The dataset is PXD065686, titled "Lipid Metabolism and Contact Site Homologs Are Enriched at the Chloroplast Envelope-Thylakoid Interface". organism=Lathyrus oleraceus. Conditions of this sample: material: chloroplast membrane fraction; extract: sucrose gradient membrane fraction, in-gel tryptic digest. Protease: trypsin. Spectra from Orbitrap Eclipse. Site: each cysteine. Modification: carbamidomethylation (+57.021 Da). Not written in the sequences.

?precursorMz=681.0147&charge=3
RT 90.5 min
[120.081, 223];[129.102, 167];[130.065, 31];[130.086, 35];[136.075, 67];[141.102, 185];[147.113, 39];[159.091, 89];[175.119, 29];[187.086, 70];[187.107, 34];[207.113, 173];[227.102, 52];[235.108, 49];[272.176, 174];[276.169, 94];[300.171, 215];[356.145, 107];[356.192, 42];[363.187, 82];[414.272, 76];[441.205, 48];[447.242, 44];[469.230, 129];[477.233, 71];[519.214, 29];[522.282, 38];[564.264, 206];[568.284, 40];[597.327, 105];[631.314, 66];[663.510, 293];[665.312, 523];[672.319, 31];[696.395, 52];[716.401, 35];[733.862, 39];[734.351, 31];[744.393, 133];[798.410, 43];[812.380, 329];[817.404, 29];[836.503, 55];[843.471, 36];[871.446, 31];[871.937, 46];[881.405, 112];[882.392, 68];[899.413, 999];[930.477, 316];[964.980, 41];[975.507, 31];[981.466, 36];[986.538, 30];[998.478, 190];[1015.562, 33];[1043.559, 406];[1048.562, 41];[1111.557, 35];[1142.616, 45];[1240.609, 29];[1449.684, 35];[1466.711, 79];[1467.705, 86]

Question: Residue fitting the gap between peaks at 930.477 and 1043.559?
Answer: The residue mass of leucine or isoleucine (L/I) is 113.084, which matches the gap of 113.082.

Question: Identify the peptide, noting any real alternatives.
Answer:
#1 LWFKPEELVSFTSNSEK, 0.99

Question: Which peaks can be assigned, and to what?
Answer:
- 120.08: imm F
- 129.10: y1-H2O
- 130.09: y1-NH3
- 147.11: y1
- 159.09: imm W
- 187.11: int. VS
- 207.11: int. SF-CO
- 227.10: int. PE
- 235.11: int. SF
- 272.18: a2
- 276.17: int. FK
- 300.17: b2
- 356.15: int. PEE
- 363.19: y3
- 441.21: y8-H2O²⁺
- 447.24: b3
- 469.23: int. PEEL
- 477.23: y4
- 522.28: b8²⁺
- 564.26: y5
- 665.31: y6
- 733.86: y13²⁺
- 812.38: y7
- 871.45: y15²⁺
- 881.41: y8-H2O
- 882.39: y8-NH3
- 899.41: y8
- 930.48: b7
- 981.47: y9-NH3
- 998.48: y9
- 1015.56: a8
- 1043.56: b8
- 1111.56: y10
- 1142.62: b9
- 1240.61: y11
- 1449.68: y13-NH3
- 1466.71: y13
- 1467.71: y13 M+1

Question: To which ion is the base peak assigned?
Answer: m/z 899.413: y8, the last 8 residues (SFTSNSEK), charge 1+.

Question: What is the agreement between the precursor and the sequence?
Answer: Since the calculated m/z is 681.0141, the error works out to +0.9 ppm.

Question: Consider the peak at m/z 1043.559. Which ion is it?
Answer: The peak at m/z 1043.559 is the ion b8, which here means the first 8 residues (LWFKPEEL), charge 1+.

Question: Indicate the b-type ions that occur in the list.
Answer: b2, b3, b7, b8 and b9.